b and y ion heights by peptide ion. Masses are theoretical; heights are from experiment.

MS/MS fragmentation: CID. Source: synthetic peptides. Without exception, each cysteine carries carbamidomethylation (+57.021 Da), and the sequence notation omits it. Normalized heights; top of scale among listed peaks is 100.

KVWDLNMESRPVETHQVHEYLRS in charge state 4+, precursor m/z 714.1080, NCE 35
(228.171, 1) b2; (262.151, 1) y2; (265.142, 1) b4++; (268.805, 8) y6+++; (301.828, 3) y7+++; (334.174, 1) y5++; (375.235, 1) y3; (390.200, 1) y9+++;
(402.704, 5) y6++; (414.250, 1) b3; (444.226, 1) b7++; (452.238, 1) y7++; (452.896, 1) b11+++; (466.897, 1) y11+++; (485.919, 1) b12+++; (516.267, 2) y8++;
(529.277, 5) b4; (532.271, 1) y13+++; (538.298, 6) y4; (552.263, 1) b9++; (562.615, 1) b14+++; (584.304, 3) y14+++; (584.797, 3) y9++; (608.302, 4) b15+++;
(613.315, 22) y15+++; (630.314, 3) b10++; (635.320, 16) y10++; (642.361, 3) b5; (650.988, 8) b16+++; (656.329, 2) y16+++; (667.341, 10) y5; (678.840, 8) b11++;
(684.011, 9) b17+++; (699.842, 8) y11++; (700.009, 8) y17+++; (728.374, 1) b12++; (729.697, 2) b18+++; (738.024, 2) y18+++; (749.376, 2) y12++; (756.404, 1) b6;
(772.711, 3) b19+++; (792.896, 8) b13++; (797.902, 8) y13++; (804.400, 16) y6; (814.061, 24) y20+++; (827.066, 2) b20+++; (843.419, 3) b14++; (875.953, 100) y14++;
(876.087, 100) y21+++; (887.444, 1) b7; (903.468, 20) y7; (909.110, 90) y22+++; (911.949, 18) b15++; (916.794, 1) b22+++; (919.469, 3) y15++; (975.978, 3) b16++;
(983.990, 1) y16++; (1016.487, 4) b8; (1025.512, 5) b17++; (1031.527, 6) y8; (1049.510, 2) y17++; (1103.519, 1) b9; (1106.532, 3) y18++; (1158.563, 1) b19++;
(1163.074, 2) y19++; (1168.586, 1) y9; (1220.587, 3) y20++; (1240.095, 1) b20++; (1259.620, 1) b10; (1269.633, 1) y10; (1296.637, 1) b21++; (1374.687, 1) b22++;
(1398.676, 1) y11; (1455.741, 1) b12; (1497.745, 1) y12; (1594.797, 1) y13; (1822.891, 1) b15

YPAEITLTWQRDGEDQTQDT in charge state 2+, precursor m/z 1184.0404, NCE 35
(332.160, 1) b3; (363.151, 1) y3; (461.203, 6) b4; (464.199, 3) y4; (574.287, 11) b5; (592.257, 6) y5; (675.335, 6) b6; (680.356, 2) b11++;
(707.284, 4) y6; (739.811, 3) y12++; (766.381, 4) b13++; (788.419, 9) b7; (790.335, 3) y13++; (836.327, 4) y7; (846.877, 2) y14++; (888.415, 8) b15++;
(889.467, 9) b8; (893.348, 18) y8; (952.445, 7) b16++; (1008.375, 25) y9; (1018.464, 8) y17++; (1066.998, 26) b18++; (1075.546, 9) b9; (1102.509, 6) y19++;
(1124.511, 100) b19++; (1164.476, 25) y10; (1203.604, 5) b10; (1292.535, 26) y11; (1359.706, 58) b11; (1474.733, 54) b12; (1478.614, 38) y12; (1531.754, 12) b13;
(1579.662, 49) y13; (1660.797, 18) b14; (1692.746, 13) y14; (1775.823, 19) b15; (1793.794, 28) y15; (1903.882, 11) b16; (1906.878, 7) y16

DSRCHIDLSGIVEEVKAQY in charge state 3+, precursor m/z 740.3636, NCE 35
(255.140, 1) y4++; (260.103, 1) b4++; (310.140, 4) y2; (359.167, 3) b3; (369.195, 3) y6++; (381.177, 6) y3; (385.174, 9) b6++; (442.688, 11) b7++;
(483.251, 5) y8++; (499.230, 17) b8++; (509.272, 20) y4; (519.198, 5) b4; (542.746, 19) b9++; (568.303, 8) y10++; (571.256, 41) b10++; (608.340, 20) y5;
(611.819, 36) y11++; (627.798, 73) b11++; (656.257, 18) b5; (668.361, 24) y12++; (677.333, 82) b12++; (741.854, 2) b13++; (769.341, 10) b6; (782.417, 5) y14++;
(806.375, 50) b14++; (855.909, 40) b15++; (866.425, 53) y7; (884.368, 12) b7; (919.957, 23) b16++; (955.475, 35) b17++; (965.494, 38) y8; (997.452, 8) b8;
(1009.012, 4) y17++; (1019.505, 100) b18++; (1052.528, 1) y18++; (1078.578, 7) y9; (1084.484, 3) b9; (1135.599, 9) y10; (1141.505, 7) b10; (1222.631, 6) y11;
(1254.590, 4) b11; (1335.715, 2) y12; (1353.658, 1) b12; (1450.742, 1) y13; (1482.701, 1) b13; (1611.743, 1) b14; (1710.812, 1) b15

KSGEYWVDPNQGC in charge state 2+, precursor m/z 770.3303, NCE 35
(236.070, 6) y2; (273.156, 1) b3; (364.129, 10) y3; (376.174, 1) b6++; (402.198, 6) b4; (478.171, 5) y4; (483.222, 3) b8++; (565.262, 17) b5;
(575.224, 88) y5; (588.770, 5) b10++; (652.799, 14) b11++; (681.310, 59) b12++; (690.251, 92) y6; (751.341, 27) b6; (789.320, 15) y7; (850.409, 100) b7;
(965.436, 98) b8; (975.399, 22) y8; (1062.489, 6) b9; (1138.462, 7) y9; (1176.532, 10) b10; (1267.505, 1) y10; (1304.591, 22) b11; (1324.526, 2) y11;
(1361.612, 25) b12; (1411.558, 5) y12

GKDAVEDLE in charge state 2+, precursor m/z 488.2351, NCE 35
(148.060, 24) y1; (186.124, 5) b2; (236.132, 1) b5++; (261.145, 24) y2; (301.151, 3) b3; (358.167, 16) b7++; (372.188, 13) b4; (376.171, 20) y3;
(414.709, 33) b8++; (471.256, 100) b5; (505.214, 47) y4; (600.299, 41) b6; (604.282, 13) y5; (675.320, 5) y6; (715.326, 16) b7; (790.346, 10) y7;
(828.410, 67) b8

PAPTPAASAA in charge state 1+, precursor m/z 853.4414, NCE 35
(248.124, 1) y3; (266.150, 1) b3; (319.161, 1) y4; (367.198, 10) b4; (390.198, 1) y5; (464.250, 2) b5; (487.251, 74) y6; (535.287, 6) b6;
(588.299, 13) y7; (606.325, 23) b7; (685.352, 100) y8; (693.357, 16) b8; (756.389, 7) y9; (764.394, 31) b9

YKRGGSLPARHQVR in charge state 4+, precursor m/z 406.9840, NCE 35
(169.101, 1) b4+++; (175.119, 4) y1; (201.627, 1) y3++; (224.637, 1) b3++; (232.474, 1) y5+++; (253.148, 1) b4++; (254.813, 1) b7+++; (270.156, 2) y4++;
(274.187, 1) y2; (281.658, 1) b5++; (287.164, 1) b8+++; (288.503, 33) y7+++; (292.166, 1) b2; (310.843, 1) b9+++; (325.174, 4) b6++; (326.198, 2) y8+++;
(348.207, 1) y5++; (355.209, 1) y9+++; (362.877, 5) b10+++; (374.216, 2) y10+++; (381.716, 16) b7++; (383.725, 7) y6++; (393.223, 4) y11+++; (402.246, 2) y3;
(430.243, 1) b8++; (432.252, 100) y7++; (445.257, 23) y12+++; (448.267, 1) b3; (451.250, 3) b12+++; (465.761, 1) b9++; (484.272, 4) b13+++; (505.288, 1) b4;
(532.310, 3) y9++; (539.305, 4) y4; (543.812, 1) b10++; (560.820, 1) y10++; (562.310, 3) b5; (589.331, 2) y11++; (612.341, 2) b11++; (649.342, 1) b6;
(667.382, 1) y12++; (676.371, 2) b12++; (731.429, 1) y13++; (762.426, 4) b7